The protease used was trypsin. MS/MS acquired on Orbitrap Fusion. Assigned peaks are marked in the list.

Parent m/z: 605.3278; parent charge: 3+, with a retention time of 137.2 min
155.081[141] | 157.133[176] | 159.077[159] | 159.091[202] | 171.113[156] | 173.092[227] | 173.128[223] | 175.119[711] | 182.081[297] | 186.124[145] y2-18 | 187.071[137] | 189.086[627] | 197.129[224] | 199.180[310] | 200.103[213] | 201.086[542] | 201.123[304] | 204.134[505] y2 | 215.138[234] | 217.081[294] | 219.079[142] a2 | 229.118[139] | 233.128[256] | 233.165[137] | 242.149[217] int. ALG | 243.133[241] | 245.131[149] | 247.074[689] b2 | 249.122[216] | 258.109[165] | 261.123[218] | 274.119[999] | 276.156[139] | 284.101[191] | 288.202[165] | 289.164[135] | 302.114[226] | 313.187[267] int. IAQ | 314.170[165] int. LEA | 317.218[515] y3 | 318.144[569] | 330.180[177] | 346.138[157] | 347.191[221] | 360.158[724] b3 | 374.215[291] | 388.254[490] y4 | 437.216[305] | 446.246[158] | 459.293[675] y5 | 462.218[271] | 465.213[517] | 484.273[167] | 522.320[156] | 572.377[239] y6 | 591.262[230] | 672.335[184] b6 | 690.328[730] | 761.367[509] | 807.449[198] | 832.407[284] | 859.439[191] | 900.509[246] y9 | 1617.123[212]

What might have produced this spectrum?
MDLIAQLEAEQIAALGK
P(correct): 99%
Not ruled out: n/a
Probably co-isolated: DTFSLLGFTAAVEDAEK (3+), giving b2 217.08, y2 276.16, y3 347.19, y4 462.22, y5 591.26, y6 690.33, y7 761.37, y8 832.41